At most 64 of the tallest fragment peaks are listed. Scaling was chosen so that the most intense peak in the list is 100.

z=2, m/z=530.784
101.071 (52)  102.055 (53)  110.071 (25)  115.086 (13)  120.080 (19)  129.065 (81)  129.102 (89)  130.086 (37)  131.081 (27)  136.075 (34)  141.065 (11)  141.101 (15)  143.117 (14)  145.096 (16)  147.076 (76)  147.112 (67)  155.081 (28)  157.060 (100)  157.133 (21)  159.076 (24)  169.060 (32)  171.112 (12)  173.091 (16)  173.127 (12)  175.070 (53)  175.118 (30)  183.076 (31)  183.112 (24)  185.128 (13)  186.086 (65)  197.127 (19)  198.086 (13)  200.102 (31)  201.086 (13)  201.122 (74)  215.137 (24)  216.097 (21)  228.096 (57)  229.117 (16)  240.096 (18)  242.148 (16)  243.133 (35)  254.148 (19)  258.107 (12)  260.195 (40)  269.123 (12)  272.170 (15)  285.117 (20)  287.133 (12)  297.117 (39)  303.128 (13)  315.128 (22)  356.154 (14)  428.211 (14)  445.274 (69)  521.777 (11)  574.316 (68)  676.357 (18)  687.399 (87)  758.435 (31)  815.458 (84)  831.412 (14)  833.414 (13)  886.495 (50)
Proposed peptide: SSAGALEGQLK
Probability: 0.99
Modified residues: none; Chemical formula: C44H77N13O17; Monoisotopic mass: 1059.5560 Da; Bonds covered: 8 of 10; Observed mass: 1059.553 Da; Specificity: one end was not made by the enzyme
Peak assignments: 147.112 -> y1 | 260.195 -> y2 | 445.274 -> y4 | 574.316 -> y5 | 687.399 -> y6 | 758.435 -> y7 | 815.458 -> y8 | 886.495 -> y9 | 175.070 -> b2 | 303.128 -> b4 | 129.102 -> y1-H2O | 130.086 -> y1-NH3 | 157.060 -> b2-H2O | 228.096 -> b3-H2O | 285.117 -> b4-H2O | 356.154 -> b5-H2O | 147.076 -> a2 | 521.777 -> prec-H2O++ | 129.065 -> internal AG | 131.081 -> internal SA-CO | 141.065 -> internal SA-H2O | 157.133 -> internal AL-CO | 159.076 -> internal SA | 185.128 -> internal AL | 186.086 -> internal GQ | 198.086 -> internal SAG-H2O | 200.102 -> internal AGA | 215.137 -> internal LE-CO | 216.097 -> internal SAG | 242.148 -> internal QL | 243.133 -> internal LE | 287.133 -> internal SAGA | 297.117 -> internal EGQ-H2O | 315.128 -> internal EGQ | 428.211 -> internal LEGQ | 101.071 -> immonium Q | 102.055 -> immonium E

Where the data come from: The peptides come from proteins digested with trypsin. Spectra from Q Exactive, fragmentation method HCD.